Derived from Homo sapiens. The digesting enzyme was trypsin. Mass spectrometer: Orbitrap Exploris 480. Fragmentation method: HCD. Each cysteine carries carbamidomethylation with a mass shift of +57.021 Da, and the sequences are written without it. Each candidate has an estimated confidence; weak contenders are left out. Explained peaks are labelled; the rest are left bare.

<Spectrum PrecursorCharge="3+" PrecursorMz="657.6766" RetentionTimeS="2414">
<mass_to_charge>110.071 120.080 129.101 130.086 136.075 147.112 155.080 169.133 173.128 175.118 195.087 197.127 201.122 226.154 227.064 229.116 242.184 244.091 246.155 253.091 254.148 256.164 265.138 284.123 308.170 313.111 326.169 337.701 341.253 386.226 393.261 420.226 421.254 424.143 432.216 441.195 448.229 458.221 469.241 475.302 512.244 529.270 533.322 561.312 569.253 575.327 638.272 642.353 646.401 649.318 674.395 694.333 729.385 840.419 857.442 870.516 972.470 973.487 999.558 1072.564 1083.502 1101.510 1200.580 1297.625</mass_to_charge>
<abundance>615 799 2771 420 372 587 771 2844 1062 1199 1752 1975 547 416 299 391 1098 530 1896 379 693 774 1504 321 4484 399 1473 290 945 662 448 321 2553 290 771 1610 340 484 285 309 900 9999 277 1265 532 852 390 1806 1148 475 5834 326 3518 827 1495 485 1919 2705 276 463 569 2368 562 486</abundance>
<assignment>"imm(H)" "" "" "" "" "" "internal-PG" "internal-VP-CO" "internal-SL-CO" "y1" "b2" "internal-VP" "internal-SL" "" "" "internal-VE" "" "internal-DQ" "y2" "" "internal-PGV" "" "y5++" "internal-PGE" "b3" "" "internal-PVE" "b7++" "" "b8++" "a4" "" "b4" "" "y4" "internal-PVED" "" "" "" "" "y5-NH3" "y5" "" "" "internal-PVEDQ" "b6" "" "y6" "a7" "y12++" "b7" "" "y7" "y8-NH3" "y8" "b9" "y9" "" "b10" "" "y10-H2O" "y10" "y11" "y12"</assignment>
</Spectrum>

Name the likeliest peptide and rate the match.
GHLLPGVPVEDQSLPGEAR (confidence 99%)

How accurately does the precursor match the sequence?
The calculated m/z equals 657.6813; accordingly, the error equals -7.2 ppm.

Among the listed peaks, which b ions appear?
b2, b3, b4, b6, b7, b8, b9 and b10.

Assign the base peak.
m/z 529.270 represents y5, namely the last 5 residues (PGEAR), charge 1+.

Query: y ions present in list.
y1, y2, y4, y5, y6, y7, y8, y9, y10, y11 and y12.